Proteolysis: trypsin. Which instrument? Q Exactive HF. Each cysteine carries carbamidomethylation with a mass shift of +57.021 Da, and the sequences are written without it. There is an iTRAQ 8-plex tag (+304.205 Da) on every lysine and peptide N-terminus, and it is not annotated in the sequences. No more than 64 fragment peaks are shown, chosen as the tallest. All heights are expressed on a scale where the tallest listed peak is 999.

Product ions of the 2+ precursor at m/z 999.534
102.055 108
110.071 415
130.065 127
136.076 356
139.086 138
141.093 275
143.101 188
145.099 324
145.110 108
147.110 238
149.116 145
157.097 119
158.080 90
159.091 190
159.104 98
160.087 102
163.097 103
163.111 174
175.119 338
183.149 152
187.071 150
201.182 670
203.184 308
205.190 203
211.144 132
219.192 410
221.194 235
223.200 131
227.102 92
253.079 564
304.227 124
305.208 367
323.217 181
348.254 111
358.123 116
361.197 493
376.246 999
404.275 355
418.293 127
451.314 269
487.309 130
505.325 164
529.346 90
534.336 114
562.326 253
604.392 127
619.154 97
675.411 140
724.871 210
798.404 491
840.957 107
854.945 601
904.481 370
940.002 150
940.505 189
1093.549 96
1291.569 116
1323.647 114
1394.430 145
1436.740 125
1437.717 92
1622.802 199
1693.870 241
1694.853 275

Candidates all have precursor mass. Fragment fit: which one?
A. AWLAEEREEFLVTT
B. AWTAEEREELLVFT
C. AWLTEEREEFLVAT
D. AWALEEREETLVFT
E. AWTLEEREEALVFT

Answer: C
Ion matches (b and y): 7 for A, 5 for B, 12 for C, 5 for D and 7 for E.

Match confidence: 99%
Annotation: 102.055 is y1-H2O; 159.091 is Imm-W; 348.254 is a1; 376.246 is b1; 534.336 is a2; 562.326 is b2; 675.411 is b3; 724.871 is b9++; 798.404 is b10++; 854.945 is b11++; 904.481 is b12++; 940.002 is b13++; 940.505 is b13++ isotope; 1093.549 is y9; 1323.647 is y11; 1436.740 is y12; 1622.802 is y13